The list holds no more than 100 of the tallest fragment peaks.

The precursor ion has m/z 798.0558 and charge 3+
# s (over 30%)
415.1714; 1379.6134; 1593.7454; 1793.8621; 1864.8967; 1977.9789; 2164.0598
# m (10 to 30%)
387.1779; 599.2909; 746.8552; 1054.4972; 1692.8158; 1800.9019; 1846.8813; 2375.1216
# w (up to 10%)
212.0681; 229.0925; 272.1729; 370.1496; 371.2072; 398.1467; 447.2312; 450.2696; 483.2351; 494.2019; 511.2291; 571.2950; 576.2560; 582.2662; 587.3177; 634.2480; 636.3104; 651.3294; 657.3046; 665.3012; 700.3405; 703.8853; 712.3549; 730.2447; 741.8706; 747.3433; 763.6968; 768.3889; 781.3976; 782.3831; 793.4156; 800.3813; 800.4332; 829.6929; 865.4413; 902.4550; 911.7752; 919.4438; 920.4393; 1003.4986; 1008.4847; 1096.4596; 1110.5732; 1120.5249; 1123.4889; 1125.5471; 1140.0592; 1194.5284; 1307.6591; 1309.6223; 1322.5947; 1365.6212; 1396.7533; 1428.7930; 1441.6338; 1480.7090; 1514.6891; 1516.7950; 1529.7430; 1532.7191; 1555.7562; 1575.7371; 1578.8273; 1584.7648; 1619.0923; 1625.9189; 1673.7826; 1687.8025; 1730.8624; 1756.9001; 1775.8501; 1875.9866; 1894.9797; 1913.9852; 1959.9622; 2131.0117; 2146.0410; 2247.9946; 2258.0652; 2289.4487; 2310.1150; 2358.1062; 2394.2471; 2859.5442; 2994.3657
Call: NNWLATVTLGQAGM(ox)HATYYHK, probability 99%
Mods: oxidation on M14; Formula: C107H158N30O31S; Calculated mass: 2391.1430 Da; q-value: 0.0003; Source protein: Mitochondrial import receptor subunit TOM40 homolog (Tomm40, Q9QYA2); Location: 257-277; Protein's organism: Mus musculus; Observed mass: 2391.146 Da; Termini: one end was not made by the enzyme; Stretches of unproven order: G13-M14, A16-Y18, Y19-K21
Annotated peaks: 212.0681 is b2-NH3; 229.0925 is b2; 371.2072 is WLA internal; 387.1779 is a3; 398.1467 is b3-NH3; 415.1714 is b3; 447.2312 is y3; 511.2291 is b4-NH3; 571.2950 is a5; 582.2662 is b5-NH3; 599.2909 is b5; 700.3405 is b6; 746.8552 is y13++; 781.3976 is b7-H2O; 782.3831 is y6; 919.4438 is y7; 920.4393 is y7 13C; 1123.4889 is y9; 1194.5284 is y10; 1322.5947 is y11; 1379.6134 is y12; 1529.7430 is y14-CH4SO; 1575.7371 is y14-H2O; 1593.7454 is y14; 1692.8158 is y15; 1775.8501 is y16-H2O; 1793.8621 is y16; 1800.9019 is y17-CH4SO; 1846.8813 is y17-H2O; 1864.8967 is y17; 1913.9852 is y18-CH4SO; 1959.9622 is y18-H2O; 1977.9789 is y18; 2146.0410 is y19-H2O; 2164.0598 is y19

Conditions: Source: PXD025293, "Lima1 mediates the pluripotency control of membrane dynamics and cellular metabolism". The biological material was derived from Mus musculus. For digestion, trypsin was used. For these measurements the instrument was timsTOF Pro. Multiply charged fragments may be listed at their singly charged m/z, since the data were charge-deconvoluted.